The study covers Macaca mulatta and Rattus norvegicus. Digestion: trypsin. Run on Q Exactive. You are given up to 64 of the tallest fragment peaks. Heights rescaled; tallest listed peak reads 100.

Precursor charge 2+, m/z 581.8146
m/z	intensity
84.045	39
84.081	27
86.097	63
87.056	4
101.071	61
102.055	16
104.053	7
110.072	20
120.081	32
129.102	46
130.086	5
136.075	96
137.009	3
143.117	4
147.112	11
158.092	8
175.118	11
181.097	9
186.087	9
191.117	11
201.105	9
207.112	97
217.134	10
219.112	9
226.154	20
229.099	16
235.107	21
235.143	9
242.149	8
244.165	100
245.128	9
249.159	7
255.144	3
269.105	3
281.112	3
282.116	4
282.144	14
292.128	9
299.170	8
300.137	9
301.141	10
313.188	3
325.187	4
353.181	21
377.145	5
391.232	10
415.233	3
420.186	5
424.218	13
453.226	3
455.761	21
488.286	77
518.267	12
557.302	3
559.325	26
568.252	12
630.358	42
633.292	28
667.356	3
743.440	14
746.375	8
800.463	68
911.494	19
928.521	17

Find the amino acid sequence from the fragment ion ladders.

The precursor ion (m/z 581.8146, charge 2+) has a neutral mass of 1161.615 Da.

Here is the y series, read from the C-terminus and starting from water plus a proton (19.018):
y1 147.112: +128.094 = K
y2 244.165: +97.053 = P
y3 391.232: +147.067 = F
y4 488.286: +97.054 = P
y5 559.325: +71.039 = A
y6 630.358: +71.033 = A
y7 743.440: +113.082 = L/I
y8 800.463: +57.023 = G
y9 928.521: +128.058 = Q
From the final y ion to the whole peptide (MH+): 234.10 = a gap that fits A + Y, or F + S, or H + P (order open)

b ladder from the N-terminus, baseline proton = 1.007:
b2 235.107: +234.100 = a gap that fits A + Y, or F + S, or H + P (order open)
b4 420.186: +185.079 = a gap that fits A + N, or G + Q (order open)

Combined: [gap 234.100]QGLAAPFPK. These steps give only the mass of each gap. L is written for L/I.

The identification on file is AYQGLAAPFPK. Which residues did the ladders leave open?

234.100: AY, 234.100 by calculation
Its calculated mass is 1161.618 Da, and the precursor gives 1161.615.

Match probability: 99%
Peak annotations: y2 244.165 | a2 207.112 | imm Y 136.075 | y4 488.286 | y8 800.463 | imm L/I 86.097 | imm Q 101.071 | y1-H2O 129.102 | y6 630.358 | imm Q-NH3 84.045 | imm F 120.081 | imm K-NH3 84.081 | y5 559.325 | b2 235.107 | y2-H2O 226.154 | y9-NH3 911.494 | y9 928.521 | y7 743.440 | y1 147.112 | PF-CO internal 217.134 | y3 391.232 | PF internal 245.128 | QG internal 186.087 | YQ internal 292.128 | QGL internal 299.170 | GLA internal 242.149 | QG-CO internal 158.092 | y1-NH3 130.086 | b4 420.186 | GLAA internal 313.188
Likely interfering peptide: HMALDMGNEIDTQNR [z=3] - y1 175.118 | b2 269.105 | b4 453.226 | y4 518.267 | b5 568.252 | y5 633.292 | y6 746.375